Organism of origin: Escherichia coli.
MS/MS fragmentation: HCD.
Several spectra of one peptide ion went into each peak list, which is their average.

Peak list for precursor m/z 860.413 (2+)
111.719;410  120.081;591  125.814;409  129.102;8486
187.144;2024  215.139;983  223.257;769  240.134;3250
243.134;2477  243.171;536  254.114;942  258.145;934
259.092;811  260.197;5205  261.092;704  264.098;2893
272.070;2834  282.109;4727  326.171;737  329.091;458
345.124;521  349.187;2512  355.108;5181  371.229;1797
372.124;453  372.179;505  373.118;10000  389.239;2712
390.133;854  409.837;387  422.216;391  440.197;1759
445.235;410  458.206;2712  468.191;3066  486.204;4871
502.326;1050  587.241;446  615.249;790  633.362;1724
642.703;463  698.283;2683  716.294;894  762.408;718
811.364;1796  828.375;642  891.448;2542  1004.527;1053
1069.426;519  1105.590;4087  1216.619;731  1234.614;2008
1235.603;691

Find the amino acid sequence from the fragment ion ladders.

The precursor ion at m/z 860.413 carries charge 2+, so its neutral mass is 1718.811 Da.

The y-ion series, read from the C-terminus, with a start of 19.018 (water plus a proton):
y2 260.197: +241.179 = a gap that fits K + L/I (order open)
y3 389.239: +129.042 = E
y4 502.326: +113.087 = L/I
y5 633.362: +131.036 = M
y6 762.408: +129.046 = E
y7 891.448: +129.040 = E
y8 1004.527: +113.079 = L/I
y9 1105.590: +101.063 = T
y10 1234.614: +129.024 = E
Taking the last y ion from MH+ leaves 485.20 = residues left unassigned

b series (read from the N-terminus; start 1.007, a proton):
b? 272.070: +271.063 = residues left unassigned
b? 373.118: +101.048 = T
b? 486.204: +113.086 = L/I
b? 615.249: +129.045 = E
b? 716.294: +101.045 = T

Reading, N- to C-terminus: [271.063]TLETLEEMLE[241.179] (unresolved stretches are given as masses). Leu and Ile weigh the same, so both are written L.

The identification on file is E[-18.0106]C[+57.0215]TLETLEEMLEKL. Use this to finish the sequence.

E[-18.0106]C[+57.0215] weighs 271.063, for the gap of 271.063.
KL weighs 241.179, for the gap of 241.179.
The whole peptide comes to 1718.811 Da, against 1718.811 measured.

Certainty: very high, 99%
Ion assignments: 187.144: int(TL-CO) | 215.139: int(TL) | 240.134: int(EK-H2O) | 243.134: int(LE) | 243.171: y2-NH3 | 258.145: int(EK) | 259.092: int(EE) | 260.197: y2 | 261.092: int(EM) | 272.070: b2 | 345.124: a3 | 355.108: b3-H2O | 371.229: y3-H2O | 372.124: int(EEM-H2O) | 372.179: int(LEE) | 373.118: b3 | 389.239: y3 | 390.133: int(EEM) | 445.235: int(TLET) | 458.206: a4 | 468.191: b4-H2O | 486.204: b4 | 502.326: y4 | 615.249: b5 | 633.362: y5 | 698.283: b6-H2O | 716.294: b6 | 762.408: y6 | 811.364: b7-H2O | 891.448: y7 | 1004.527: y8 | 1105.590: y9 | 1216.619: y10-H2O | 1234.614: y10 | 1235.603: y10+i